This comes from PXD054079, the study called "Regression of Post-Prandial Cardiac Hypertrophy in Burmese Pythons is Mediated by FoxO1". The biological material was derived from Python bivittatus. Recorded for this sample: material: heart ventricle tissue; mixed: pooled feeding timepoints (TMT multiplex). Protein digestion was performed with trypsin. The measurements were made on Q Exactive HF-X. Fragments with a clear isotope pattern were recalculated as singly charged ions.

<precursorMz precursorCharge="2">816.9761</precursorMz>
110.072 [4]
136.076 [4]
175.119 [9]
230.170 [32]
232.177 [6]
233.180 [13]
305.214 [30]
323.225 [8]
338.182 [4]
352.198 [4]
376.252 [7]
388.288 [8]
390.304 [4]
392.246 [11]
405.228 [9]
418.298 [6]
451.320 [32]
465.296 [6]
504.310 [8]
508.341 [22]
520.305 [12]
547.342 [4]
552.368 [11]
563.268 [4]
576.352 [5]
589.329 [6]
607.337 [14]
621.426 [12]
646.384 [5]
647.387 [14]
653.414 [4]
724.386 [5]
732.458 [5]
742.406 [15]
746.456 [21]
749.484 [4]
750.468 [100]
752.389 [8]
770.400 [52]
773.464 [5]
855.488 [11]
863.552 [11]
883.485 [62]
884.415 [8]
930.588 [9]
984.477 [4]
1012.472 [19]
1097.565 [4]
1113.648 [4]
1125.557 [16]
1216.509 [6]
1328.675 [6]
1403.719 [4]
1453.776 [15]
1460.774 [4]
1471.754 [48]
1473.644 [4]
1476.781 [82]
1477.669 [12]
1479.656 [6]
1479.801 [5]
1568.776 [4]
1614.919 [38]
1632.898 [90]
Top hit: [TMTpro]-SQSYIPTTK[TMTpro]
Reliability: very high
Modifications: a TMTpro tag on the N-terminus and a TMTpro tag on K9 | Molecular formula: C61[13C]14H123N13[15N]4O22 | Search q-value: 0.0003 | Protein: Pleckstrin homology domain-containing family A member 2 (PLEKHA2, A0A9F2W822) | Position in protein: 171-179
Peak assignments:
110.072 [4] "?"
136.076 [4] "Y immonium"
175.119 [9] "?"
230.170 [32] "?"
232.177 [6] "?"
233.180 [13] "?"
305.214 [30] "cleaved tag"
323.225 [8] "?"
338.182 [4] "?"
352.198 [4] "?"
376.252 [7] "?"
388.288 [8] "?"
390.304 [4] "?"
392.246 [11] "b1"
405.228 [9] "?"
418.298 [6] "?"
451.320 [32] "y1"
465.296 [6] "?"
504.310 [8] "?"
508.341 [22] "?"
520.305 [12] "b2"
547.342 [4] "?"
552.368 [11] "y2"
563.268 [4] "?"
576.352 [5] "?"
589.329 [6] "b3-H2O"
607.337 [14] "b3"
621.426 [12] "?"
646.384 [5] "?"
647.387 [14] "?"
653.414 [4] "y3"
724.386 [5] "?"
732.458 [5] "y4-H2O"
742.406 [15] "a4"
746.456 [21] "?"
749.484 [4] "?"
750.468 [100] "y4"
752.389 [8] "b4-H2O"
770.400 [52] "b4"
773.464 [5] "?"
855.488 [11] "a5"
863.552 [11] "y5"
883.485 [62] "b5"
884.415 [8] "?"
930.588 [9] "?"
984.477 [4] "?"
1012.472 [19] "?"
1097.565 [4] "?"
1113.648 [4] "y7"
1125.557 [16] "?"
1216.509 [6] "?"
1328.675 [6] "?"
1403.719 [4] "?"
1453.776 [15] "?"
1460.774 [4] "?"
1471.754 [48] "?"
1473.644 [4] "?"
1476.781 [82] "?"
1477.669 [12] "?"
1479.656 [6] "?"
1479.801 [5] "?"
1568.776 [4] "?"
1614.919 [38] "?"
1632.898 [90] "?"